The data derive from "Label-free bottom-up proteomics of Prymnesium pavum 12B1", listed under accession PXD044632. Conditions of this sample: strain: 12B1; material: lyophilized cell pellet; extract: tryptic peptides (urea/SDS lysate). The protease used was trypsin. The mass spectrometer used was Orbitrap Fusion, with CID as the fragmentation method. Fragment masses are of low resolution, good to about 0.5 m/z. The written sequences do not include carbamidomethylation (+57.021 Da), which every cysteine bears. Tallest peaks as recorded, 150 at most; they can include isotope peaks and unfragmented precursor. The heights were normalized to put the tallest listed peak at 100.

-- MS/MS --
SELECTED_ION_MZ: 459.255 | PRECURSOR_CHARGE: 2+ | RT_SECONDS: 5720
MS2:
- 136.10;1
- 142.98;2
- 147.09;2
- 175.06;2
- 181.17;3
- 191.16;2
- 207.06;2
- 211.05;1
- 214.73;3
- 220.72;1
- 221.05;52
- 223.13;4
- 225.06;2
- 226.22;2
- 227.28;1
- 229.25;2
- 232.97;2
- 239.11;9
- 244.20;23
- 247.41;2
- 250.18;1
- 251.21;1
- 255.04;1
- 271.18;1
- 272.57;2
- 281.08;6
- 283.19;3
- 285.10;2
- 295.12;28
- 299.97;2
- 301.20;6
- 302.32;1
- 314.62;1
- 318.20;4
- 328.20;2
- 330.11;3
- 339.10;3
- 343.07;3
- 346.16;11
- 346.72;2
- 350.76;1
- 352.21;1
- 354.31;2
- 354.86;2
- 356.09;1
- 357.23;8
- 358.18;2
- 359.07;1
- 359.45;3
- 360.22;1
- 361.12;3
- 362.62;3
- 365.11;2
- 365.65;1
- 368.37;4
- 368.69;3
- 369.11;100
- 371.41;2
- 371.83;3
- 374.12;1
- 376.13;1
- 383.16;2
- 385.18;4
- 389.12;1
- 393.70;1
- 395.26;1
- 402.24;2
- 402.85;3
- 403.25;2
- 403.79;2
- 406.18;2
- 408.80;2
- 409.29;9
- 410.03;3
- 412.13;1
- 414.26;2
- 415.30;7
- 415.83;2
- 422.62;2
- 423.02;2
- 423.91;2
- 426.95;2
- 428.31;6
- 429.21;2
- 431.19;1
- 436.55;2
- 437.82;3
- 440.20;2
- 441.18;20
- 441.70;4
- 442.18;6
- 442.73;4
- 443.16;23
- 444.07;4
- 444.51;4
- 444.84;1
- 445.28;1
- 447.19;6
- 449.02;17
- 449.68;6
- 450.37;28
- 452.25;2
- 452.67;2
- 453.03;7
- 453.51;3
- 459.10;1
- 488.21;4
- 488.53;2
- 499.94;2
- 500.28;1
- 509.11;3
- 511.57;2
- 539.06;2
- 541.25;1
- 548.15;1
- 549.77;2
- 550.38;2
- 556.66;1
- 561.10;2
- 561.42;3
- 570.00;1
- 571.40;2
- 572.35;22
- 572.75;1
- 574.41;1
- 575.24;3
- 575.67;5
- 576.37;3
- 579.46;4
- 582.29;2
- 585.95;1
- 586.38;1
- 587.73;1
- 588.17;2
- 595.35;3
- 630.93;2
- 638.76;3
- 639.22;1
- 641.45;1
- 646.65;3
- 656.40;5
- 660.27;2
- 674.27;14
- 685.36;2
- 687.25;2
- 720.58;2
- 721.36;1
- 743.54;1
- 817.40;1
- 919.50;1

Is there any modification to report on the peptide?
Yes. Modification entry: formylation on the N-terminus.

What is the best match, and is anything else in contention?
#1 (+27.99)-FGINTLPK 0.85

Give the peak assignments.
147.09 y1, 244.20 y2, 318.20 a3, 346.16 b3, 357.23 y3, 358.18 y3 isotope, 441.18 y4-17, 443.16 b4-17, 444.07 b4-17 isotope, 450.37 prec-18^2+, 572.35 y5, 656.40 b6-18, 674.27 b6

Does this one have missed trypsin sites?
Missed cleavages: none.

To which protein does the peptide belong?
Uncharacterized protein (AB1Y20_018840, A0AB34JQK4), residues 30 to 37.